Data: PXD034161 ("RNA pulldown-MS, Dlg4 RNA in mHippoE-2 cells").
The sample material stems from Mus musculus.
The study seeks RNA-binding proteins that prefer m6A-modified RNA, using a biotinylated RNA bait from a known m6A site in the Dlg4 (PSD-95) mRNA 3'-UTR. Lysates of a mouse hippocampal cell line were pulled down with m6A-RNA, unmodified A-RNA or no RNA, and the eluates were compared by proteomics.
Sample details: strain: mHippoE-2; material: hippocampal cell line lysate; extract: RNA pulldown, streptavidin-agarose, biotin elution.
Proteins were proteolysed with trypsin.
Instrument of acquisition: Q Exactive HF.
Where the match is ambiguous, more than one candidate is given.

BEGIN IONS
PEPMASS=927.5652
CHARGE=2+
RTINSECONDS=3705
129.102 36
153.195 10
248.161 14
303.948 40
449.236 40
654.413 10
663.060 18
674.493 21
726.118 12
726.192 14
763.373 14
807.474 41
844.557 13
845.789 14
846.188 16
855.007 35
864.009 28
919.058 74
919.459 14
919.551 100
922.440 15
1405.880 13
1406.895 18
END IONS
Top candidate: KLNILTRPSGILVSNTK [low]
Neutral mass: 1853.116 Da
Matched peaks: y2 at 248.161, y4 at 449.236, b13 at 1405.880, y1-H2O at 129.102, y16-NH3++ at 855.007, precursor-NH3++ at 919.058, precursor-NH3++ isotope at 919.551, b13 isotope at 1406.895